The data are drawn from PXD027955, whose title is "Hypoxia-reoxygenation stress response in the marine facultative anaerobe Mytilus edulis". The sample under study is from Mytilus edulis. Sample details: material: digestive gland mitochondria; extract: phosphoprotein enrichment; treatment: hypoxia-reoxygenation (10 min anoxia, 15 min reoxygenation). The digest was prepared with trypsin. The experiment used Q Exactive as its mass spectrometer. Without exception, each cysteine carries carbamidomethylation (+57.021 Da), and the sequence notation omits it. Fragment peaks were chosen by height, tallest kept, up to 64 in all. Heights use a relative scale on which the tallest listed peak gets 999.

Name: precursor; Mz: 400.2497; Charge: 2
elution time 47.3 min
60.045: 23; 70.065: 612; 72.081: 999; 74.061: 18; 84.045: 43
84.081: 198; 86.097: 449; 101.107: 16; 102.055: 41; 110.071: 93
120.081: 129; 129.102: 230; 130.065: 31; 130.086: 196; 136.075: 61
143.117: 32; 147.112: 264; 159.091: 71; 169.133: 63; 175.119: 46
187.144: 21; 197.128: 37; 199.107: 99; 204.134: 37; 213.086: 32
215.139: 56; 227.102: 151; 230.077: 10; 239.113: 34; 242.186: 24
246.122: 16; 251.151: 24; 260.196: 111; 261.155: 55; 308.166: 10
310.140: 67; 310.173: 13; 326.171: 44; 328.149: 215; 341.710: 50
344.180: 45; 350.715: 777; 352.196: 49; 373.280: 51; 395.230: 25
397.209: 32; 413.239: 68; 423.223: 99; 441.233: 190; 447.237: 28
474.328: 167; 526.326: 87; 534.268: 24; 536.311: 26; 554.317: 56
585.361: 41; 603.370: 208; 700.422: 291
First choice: VPETLLK
ID confidence: 99%
PTMs: none
Calculated monoisotopic mass: 798.4851 Da
Mass error: -0.3 ppm
Observed mass: 798.485 Da
Order not shown by the fragments: none
Fragment annotation:
60.045: 23 = ?; 70.065: 612 = imm P; 72.081: 999 = imm V; 74.061: 18 = imm T; 84.045: 43 = imm E-H2O
84.081: 198 = imm K-NH3; 86.097: 449 = imm L/I; 101.107: 16 = imm K; 102.055: 41 = imm E; 110.071: 93 = ?
120.081: 129 = ?; 129.102: 230 = y1-H2O; 130.065: 31 = ?; 130.086: 196 = y1-NH3; 136.075: 61 = ?
143.117: 32 = ?; 147.112: 264 = y1; 159.091: 71 = ?; 169.133: 63 = a2; 175.119: 46 = ?
187.144: 21 = int TL-CO; 197.128: 37 = b2; 199.107: 99 = int PE-CO; 204.134: 37 = ?; 213.086: 32 = ?
215.139: 56 = int TL; 227.102: 151 = int PE; 230.077: 10 = ?; 239.113: 34 = ?; 242.186: 24 = y2-H2O
246.122: 16 = ?; 251.151: 24 = ?; 260.196: 111 = y2; 261.155: 55 = ?; 308.166: 10 = ?
310.140: 67 = int PET-H2O; 310.173: 13 = ?; 326.171: 44 = b3; 328.149: 215 = int PET; 341.710: 50 = y6-H2O(2+)
344.180: 45 = int ETL; 350.715: 777 = y6(2+); 352.196: 49 = ?; 373.280: 51 = y3; 395.230: 25 = ?
397.209: 32 = ?; 413.239: 68 = ?; 423.223: 99 = ?; 441.233: 190 = int PETL; 447.237: 28 = ?
474.328: 167 = y4; 526.326: 87 = ?; 534.268: 24 = ?; 536.311: 26 = ?; 554.317: 56 = int PETLL
585.361: 41 = y5-H2O; 603.370: 208 = y5; 700.422: 291 = y6